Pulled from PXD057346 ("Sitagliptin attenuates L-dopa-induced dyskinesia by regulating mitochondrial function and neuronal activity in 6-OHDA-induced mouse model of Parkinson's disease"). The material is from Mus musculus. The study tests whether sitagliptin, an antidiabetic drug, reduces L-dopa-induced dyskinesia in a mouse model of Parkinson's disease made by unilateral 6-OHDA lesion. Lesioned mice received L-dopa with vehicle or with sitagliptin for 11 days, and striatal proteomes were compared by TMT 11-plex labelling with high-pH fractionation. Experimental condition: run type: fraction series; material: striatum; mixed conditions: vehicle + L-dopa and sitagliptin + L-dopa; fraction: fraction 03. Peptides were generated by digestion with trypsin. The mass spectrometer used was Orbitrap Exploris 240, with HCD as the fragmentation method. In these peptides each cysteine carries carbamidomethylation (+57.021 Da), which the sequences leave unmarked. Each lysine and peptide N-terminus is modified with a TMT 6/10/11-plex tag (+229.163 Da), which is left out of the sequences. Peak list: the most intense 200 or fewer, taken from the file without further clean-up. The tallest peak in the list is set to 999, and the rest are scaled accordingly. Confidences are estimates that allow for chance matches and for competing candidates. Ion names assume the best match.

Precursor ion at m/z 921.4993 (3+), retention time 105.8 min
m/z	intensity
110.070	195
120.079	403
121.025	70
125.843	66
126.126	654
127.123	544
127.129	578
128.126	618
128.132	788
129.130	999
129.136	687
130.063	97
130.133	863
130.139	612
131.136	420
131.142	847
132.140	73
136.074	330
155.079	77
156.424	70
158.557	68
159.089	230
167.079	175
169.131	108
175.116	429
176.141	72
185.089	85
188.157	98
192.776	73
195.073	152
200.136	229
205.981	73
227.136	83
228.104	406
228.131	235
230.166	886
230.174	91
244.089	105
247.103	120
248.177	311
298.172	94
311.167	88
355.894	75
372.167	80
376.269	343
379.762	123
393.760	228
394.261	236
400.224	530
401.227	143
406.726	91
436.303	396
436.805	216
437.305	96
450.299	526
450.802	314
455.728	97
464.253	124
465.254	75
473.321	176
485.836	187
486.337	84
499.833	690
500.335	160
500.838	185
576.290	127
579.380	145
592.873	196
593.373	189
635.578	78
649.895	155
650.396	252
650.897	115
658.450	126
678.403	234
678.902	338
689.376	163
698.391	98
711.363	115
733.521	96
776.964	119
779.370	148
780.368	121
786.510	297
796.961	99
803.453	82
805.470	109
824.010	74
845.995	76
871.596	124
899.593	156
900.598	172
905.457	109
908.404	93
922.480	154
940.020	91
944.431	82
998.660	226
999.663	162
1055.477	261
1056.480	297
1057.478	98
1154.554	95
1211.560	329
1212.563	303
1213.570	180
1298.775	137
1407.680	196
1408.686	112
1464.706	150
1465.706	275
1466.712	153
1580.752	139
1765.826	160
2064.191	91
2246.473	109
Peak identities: 120.079 is immonium F, 126.126 is tag reporter, 127.123 is tag reporter, 127.129 is tag reporter, 128.126 is tag reporter, 128.132 is tag reporter, 129.130 is tag reporter, 129.136 is tag reporter, 130.133 is tag reporter, 130.139 is tag reporter, 131.136 is tag reporter, 131.142 is tag reporter, 132.140 is tag reporter isotope, 159.089 is immonium W, 175.116 is y1+, 230.166 is intact tag, 311.167 is int GPVG, 393.760 is b3++, 450.299 is b4++, 450.802 is b4++ isotope, 464.253 is y4+, 465.254 is y4+ isotope, 499.833 is b5++, 500.335 is b5++ isotope, 500.838 is b5++ 2nd isotope, 592.873 is b6++, 593.373 is b6++ isotope, 649.895 is b7++, 658.450 is b2+, 678.403 is b8++, 678.902 is b8++ isotope, 779.370 is y6+, 780.368 is y6+ isotope, 786.510 is b3+, 845.995 is b12-NH3++, 871.596 is a4+, 899.593 is b4+, 900.598 is b4+ isotope, 908.404 is y7+, 998.660 is b5+, 999.663 is b5+ isotope, 1055.477 is y8+, 1056.480 is y8+ isotope, 1057.478 is y8+ 2nd isotope, 1154.554 is y9+, 1211.560 is y10+, 1212.563 is y10+ isotope, 1213.570 is y10+ 2nd isotope, 1298.775 is b7+, 1407.680 is y12+, 1408.686 is y12+ isotope, 1464.706 is y13+
Candidate peptides:
  AKQIVWNGPVGVFEWEAFAR | confident, 99%
Modified residues: only the fixed ones; Molecular formula: C126[13C]8H198N30[15N]2O31; Mass error: -12.6 ppm; Matched intensity: 64%; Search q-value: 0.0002; Protein's organism: Mus musculus